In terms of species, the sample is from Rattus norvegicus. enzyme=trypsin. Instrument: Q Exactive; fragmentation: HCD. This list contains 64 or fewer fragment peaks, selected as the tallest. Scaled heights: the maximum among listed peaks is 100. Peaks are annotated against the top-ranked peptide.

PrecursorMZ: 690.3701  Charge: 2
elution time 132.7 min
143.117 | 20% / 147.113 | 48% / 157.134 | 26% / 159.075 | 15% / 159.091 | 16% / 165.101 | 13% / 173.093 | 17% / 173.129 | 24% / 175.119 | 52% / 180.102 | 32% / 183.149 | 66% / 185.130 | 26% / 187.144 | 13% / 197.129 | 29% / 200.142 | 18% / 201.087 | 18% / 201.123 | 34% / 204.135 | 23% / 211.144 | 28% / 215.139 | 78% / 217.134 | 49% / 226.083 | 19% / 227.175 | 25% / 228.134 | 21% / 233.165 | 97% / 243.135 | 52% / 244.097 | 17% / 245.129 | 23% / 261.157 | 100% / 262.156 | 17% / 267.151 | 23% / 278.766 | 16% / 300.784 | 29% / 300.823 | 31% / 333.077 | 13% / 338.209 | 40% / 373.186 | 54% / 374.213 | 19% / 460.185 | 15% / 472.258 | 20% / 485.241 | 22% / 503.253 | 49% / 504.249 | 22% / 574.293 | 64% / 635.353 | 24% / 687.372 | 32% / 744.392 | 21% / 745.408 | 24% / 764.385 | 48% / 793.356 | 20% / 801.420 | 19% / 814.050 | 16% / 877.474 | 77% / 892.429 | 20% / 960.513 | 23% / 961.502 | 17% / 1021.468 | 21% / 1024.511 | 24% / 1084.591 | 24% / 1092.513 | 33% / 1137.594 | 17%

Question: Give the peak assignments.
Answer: y1 (147.113), y2 (204.135), a2 (215.139), internal-IGG (228.134), b2 (243.135), y3 (261.157), b3-H2O (338.209), internal-LLM(+15.99) (374.213), b4-H2O (485.241), b4 (503.253), y9-NH3 2+ (504.249), y6 (635.353), y7 (764.385), y8 (877.474), y9-CH4SO (960.513), y9 (1024.511), y10 (1137.594)

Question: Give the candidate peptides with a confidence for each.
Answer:
  ELLM(+15.99)LENFIGGK (fairly confident, 90%)